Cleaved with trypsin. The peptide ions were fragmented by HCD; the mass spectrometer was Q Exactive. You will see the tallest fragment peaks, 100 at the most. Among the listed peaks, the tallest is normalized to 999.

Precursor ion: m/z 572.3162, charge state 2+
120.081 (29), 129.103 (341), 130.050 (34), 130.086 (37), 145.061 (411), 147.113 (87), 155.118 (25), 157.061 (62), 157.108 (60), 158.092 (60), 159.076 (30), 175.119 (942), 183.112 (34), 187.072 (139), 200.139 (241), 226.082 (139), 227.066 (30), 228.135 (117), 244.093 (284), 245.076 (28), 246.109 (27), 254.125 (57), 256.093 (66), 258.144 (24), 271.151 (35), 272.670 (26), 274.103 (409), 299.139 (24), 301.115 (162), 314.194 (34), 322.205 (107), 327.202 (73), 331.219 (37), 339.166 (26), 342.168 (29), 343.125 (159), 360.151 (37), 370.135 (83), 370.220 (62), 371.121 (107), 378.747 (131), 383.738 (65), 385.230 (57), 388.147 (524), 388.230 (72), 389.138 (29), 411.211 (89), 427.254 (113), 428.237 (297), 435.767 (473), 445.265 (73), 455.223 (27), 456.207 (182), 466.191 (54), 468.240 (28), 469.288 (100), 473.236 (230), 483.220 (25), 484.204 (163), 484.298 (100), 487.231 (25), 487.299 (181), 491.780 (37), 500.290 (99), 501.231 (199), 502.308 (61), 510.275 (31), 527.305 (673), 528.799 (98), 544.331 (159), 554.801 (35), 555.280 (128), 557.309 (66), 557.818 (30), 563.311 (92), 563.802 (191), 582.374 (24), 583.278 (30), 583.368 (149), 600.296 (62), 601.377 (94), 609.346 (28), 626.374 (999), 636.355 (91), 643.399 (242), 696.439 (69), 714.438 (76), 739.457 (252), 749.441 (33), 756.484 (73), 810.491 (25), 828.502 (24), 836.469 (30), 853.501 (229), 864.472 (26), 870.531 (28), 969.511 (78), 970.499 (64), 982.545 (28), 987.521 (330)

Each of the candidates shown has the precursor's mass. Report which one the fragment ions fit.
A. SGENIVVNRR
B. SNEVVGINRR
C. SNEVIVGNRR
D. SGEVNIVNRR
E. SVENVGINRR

A, SGENIVVNRR. b and y ions with a match: 18 for A, 6 for B, 6 for C, 12 for D and 6 for E.

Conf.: confident, 99%
Fragment assignments: 145.061 [b(2)] | 157.108 [y(1)-H2O] | 158.092 [y(1)-NH3] | 159.076 [GE-CO internal] | 175.119 [y(1)] | 187.072 [GE internal] | 200.139 [NI-CO internal] | 226.082 [EN-H2O internal] | 228.135 [NI internal] | 244.093 [EN internal] | 246.109 [a(3)] | 256.093 [b(3)-H2O] | 271.151 [NR internal] | 274.103 [b(3)] | 301.115 [GEN internal] | 314.194 [y(2)-NH3] | 322.205 [y(5)^2] | 327.202 [NIV internal] | 331.219 [y(2)] | 360.151 [a(4)] | 370.135 [b(4)-H2O] | 370.220 [VNR internal] | 371.121 [b(4)-NH3] | 378.747 [y(6)^2] | 388.147 [b(4)] | 427.254 [y(7)-NH3^2] | 428.237 [y(3)-NH3] | 435.767 [y(7)^2] | 445.265 [y(3)] | 469.288 [VVNR internal] | 473.236 [a(5)] | 483.220 [b(5)-H2O] | 484.204 [b(5)-NH3] | 491.780 [y(8)-NH3^2] | 500.290 [y(8)^2] | 501.231 [b(5)] | 527.305 [y(4)-NH3] | 528.799 [y(9)^2] | 544.331 [y(4)] | 563.311 [precursor-H2O^2] | 563.802 [precursor-NH3^2] | 583.278 [b(6)-NH3] | 600.296 [b(6)] | 626.374 [y(5)-NH3] | 643.399 [y(5)] | 739.457 [y(6)-NH3] | 756.484 [y(6)] | 853.501 [y(7)-NH3] | 870.531 [y(7)] | 969.511 [b(9)] | 982.545 [y(8)-NH3]